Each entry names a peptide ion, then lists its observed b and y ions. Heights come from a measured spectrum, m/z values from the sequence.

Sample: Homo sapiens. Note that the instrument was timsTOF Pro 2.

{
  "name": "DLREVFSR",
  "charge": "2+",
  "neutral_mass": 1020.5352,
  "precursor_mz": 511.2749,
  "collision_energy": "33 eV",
  "ions": [[229.12,80.8,"b2+"],[385.22,100.0,"b3+"],[409.22,28.9,"y3+"],[508.29,85.6,"y4+"],[514.26,69.2,"b4+"],[613.33,61.5,"b5+"],[637.33,24.0,"y5+"],[760.40,50.0,"b6+"]]
}

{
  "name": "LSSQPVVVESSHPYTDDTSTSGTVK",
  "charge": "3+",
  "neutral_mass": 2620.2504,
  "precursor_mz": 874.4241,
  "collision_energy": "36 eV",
  "ions": [[416.21,100.0,"b4+"],[513.27,63.6,"b5+"],[612.34,50.8,"b6+"],[686.32,59.3,"y13++"],[711.40,38.1,"b7+"],[780.41,34.7,"y8+"],[810.47,100.0,"b8+"],[841.88,35.6,"y16++"],[906.40,80.5,"y17++"],[955.93,45.8,"y18++"],[1005.47,73.7,"y19++"],[1015.47,59.3,"b19++"],[1055.00,49.1,"y20++"],[1103.53,70.4,"y21++"],[1211.07,37.3,"y23++"],[1250.64,17.8,"b12+"],[1274.57,33.9,"y12+"],[1371.63,29.7,"y13+"]]
}

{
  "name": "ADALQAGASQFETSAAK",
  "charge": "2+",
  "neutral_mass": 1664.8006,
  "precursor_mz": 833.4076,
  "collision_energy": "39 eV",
  "ions": [[258.11,41.3,"b3+"],[371.19,52.4,"b4+"],[376.22,88.1,"y4+"],[477.27,57.1,"y5+"],[499.25,41.3,"b5+"],[570.29,47.6,"b6+"],[606.31,45.2,"y6+"],[627.31,39.7,"b7+"],[698.35,64.3,"b8+"],[753.38,100.0,"y7+"],[881.44,40.5,"y8+"],[913.44,44.4,"b10+"],[968.47,36.5,"y9+"],[1039.51,38.1,"y10+"],[1096.53,54.0,"y11+"],[1167.56,57.1,"y12+"],[1295.62,51.6,"y13+"],[1408.71,18.2,"y14+"],[1448.67,50.0,"b15+"]]
}

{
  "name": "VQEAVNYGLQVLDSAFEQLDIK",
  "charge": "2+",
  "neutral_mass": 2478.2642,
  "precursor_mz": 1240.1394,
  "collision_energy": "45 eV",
  "ions": [[375.22,54.5,"y3+"],[428.21,62.1,"b4+"],[488.31,83.3,"y4+"],[527.28,100.0,"b5+"],[745.41,80.3,"y6+"],[804.39,51.5,"b7+"],[892.48,89.4,"y7+"],[963.51,81.8,"y8+"],[974.49,15.1,"b9+"],[1050.55,57.6,"y9+"],[1278.66,56.1,"y11+"],[1505.78,33.3,"y13+"]]
}

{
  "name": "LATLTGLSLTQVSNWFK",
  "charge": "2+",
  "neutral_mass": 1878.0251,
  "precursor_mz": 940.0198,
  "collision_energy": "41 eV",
  "ions": [[294.18,100.0,"y2+"],[500.31,80.0,"b5+"],[557.33,15.4,"b6+"],[670.41,60.0,"b7+"],[1009.51,16.9,"y8+"],[1122.59,33.8,"y9+"],[1198.70,40.0,"b12+"],[1209.63,43.1,"y10+"]]
}